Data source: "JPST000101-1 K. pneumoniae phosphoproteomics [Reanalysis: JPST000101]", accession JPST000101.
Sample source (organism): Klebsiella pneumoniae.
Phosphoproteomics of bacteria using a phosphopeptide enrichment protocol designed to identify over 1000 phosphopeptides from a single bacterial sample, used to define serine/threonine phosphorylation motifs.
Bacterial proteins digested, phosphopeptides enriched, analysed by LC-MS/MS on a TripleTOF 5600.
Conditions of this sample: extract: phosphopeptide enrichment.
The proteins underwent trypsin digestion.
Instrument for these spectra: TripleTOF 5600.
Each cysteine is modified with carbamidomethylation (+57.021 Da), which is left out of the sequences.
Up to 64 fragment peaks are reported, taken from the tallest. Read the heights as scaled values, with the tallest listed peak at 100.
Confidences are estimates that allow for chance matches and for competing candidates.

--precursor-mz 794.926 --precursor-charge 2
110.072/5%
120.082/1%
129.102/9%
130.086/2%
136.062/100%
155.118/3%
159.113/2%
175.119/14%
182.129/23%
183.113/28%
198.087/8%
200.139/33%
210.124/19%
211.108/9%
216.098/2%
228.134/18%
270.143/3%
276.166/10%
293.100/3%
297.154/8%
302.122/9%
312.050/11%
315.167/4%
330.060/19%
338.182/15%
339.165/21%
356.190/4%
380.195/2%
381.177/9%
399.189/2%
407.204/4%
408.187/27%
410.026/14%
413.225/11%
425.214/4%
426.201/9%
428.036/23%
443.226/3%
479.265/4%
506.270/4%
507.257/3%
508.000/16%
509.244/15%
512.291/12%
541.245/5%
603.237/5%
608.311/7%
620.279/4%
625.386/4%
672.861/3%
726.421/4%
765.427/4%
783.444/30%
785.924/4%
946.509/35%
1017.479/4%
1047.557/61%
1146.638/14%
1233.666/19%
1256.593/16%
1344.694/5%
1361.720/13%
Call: QVQSVTYGTIVHTR
Est. probability: 99%
Modified residues: none
Molecular formula: C69H113N21O22
Monoisotopic mass: 1587.8369 Da
Matched intensity: 52%
Backbone bonds with an ion: 12 of 13
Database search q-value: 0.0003
Precursor neutral mass: 1587.837 Da
Interpreted peaks: 110.072 immonium H; 175.119 y1; 198.087 internal QS-H2O; 200.139 a2; 210.124 b2-H2O; 211.108 b2-NH3; 216.098 internal QS; 228.134 b2; 276.166 y2; 297.154 internal VQS-H2O; 315.167 internal VQS; 338.182 b3-H2O; 339.165 b3-NH3; 356.190 b3; 413.225 y3; 425.214 b4-H2O; 426.201 b4-NH3; 443.226 b4; 512.291 y4; 625.386 y5; 672.861 y12-NH3++; 726.421 y6; 765.427 y7-H2O; 783.444 y7; 785.924 p-H2O++; 946.509 y8; 1047.557 y9; 1146.638 y10; 1233.666 y11; 1344.694 y12-NH3; 1361.720 y12